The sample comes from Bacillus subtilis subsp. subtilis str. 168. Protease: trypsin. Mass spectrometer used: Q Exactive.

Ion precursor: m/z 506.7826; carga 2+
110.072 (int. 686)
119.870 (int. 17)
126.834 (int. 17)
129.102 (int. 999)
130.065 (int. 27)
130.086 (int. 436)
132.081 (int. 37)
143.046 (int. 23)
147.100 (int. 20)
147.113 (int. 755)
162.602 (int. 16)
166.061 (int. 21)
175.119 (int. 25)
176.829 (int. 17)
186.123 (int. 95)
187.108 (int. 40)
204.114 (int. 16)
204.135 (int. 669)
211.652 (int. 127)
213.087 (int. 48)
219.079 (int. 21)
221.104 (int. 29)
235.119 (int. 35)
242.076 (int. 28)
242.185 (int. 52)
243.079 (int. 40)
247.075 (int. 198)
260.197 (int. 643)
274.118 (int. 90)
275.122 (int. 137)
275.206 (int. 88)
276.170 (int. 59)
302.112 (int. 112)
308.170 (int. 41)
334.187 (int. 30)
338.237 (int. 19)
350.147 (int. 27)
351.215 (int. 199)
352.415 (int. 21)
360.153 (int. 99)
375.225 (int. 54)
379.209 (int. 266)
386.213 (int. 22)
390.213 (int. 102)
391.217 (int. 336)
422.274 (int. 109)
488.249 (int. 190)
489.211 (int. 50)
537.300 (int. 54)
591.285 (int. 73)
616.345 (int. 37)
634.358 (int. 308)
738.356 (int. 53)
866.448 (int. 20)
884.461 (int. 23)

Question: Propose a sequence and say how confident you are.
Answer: AGIHPN[Deamidated]FKK
Match confidence: almost certain, 99%

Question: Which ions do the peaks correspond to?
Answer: 110.07 (immonium H) | 129.10 (y1-H2O) | 130.09 (y1-NH3) | 147.11 (y1) | 275.21 (y2) | 308.17 (int GIH) | 350.15 (int HPN[Deamidated]) | 351.22 (a4) | 360.15 (int PN[Deamidated]F) | 379.21 (b4) | 386.21 (y6++) | 422.27 (y3) | 488.25 (int PN[Deamidated]FK) | 537.30 (y4) | 591.29 (b6) | 634.36 (y5) | 738.36 (b7) | 866.45 (b8)

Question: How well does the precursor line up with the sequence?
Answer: Calculated m/z: 506.7824; error: +0.5 ppm.

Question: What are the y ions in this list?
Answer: y1, y2, y3, y4, y5 and y6.

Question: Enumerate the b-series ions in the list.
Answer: b4, b6, b7 and b8.

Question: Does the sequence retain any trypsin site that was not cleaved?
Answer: The peptide has 1, after K8.